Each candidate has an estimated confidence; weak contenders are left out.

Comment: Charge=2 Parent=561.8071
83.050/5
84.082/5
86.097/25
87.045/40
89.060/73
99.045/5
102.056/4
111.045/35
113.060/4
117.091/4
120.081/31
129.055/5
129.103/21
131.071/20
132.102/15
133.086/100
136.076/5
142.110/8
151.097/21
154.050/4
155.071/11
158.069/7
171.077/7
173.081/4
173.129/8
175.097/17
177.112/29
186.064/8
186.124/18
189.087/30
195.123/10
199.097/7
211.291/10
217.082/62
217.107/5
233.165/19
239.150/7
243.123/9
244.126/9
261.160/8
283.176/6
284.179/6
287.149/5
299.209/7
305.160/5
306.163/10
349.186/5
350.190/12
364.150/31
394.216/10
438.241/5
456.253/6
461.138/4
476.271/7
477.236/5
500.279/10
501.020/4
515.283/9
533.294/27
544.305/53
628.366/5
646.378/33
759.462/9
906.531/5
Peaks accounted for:
y1 +L: 132.102
y4 +KSE: 476.271
y5 +G: 533.294
y6 +L: 646.378
y7 +I: 759.462
y8 +F: 906.531
b2 +SE: 217.082
b3 +F: 364.150
b4 +I: 477.236
y5-H2O: 515.283
y6-H2O: 628.366
a2: 189.087
int. LGK: 299.209
Imm-K-NH3: 84.082
Imm-L/I: 86.097
Imm-E: 102.056
Imm-F: 120.081
What it could be:
  SEFILGKSEL (0.99)
Precursor error: +2.5 ppm | Matched intensity: 31% | Backbone bonds with an ion: 6 of 9 | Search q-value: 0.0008 | Source protein: Protein mono-ADP-ribosyltransferase PARP9 (PARP9, Q8IXQ6) | Location: 292-301 | Organism: Homo sapiens | Observed mass: 1121.600 Da

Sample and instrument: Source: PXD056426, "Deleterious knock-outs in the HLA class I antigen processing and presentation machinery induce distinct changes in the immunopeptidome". The analysed material came from Homo sapiens. Sample details: strain: HAP1; material: cultured cells; extract: HLA class I immunopeptides (W6/32 immunoprecipitation). The peptides were measured without protease digestion. Peptides were fragmented with HCD and the spectra were recorded on Q Exactive HF.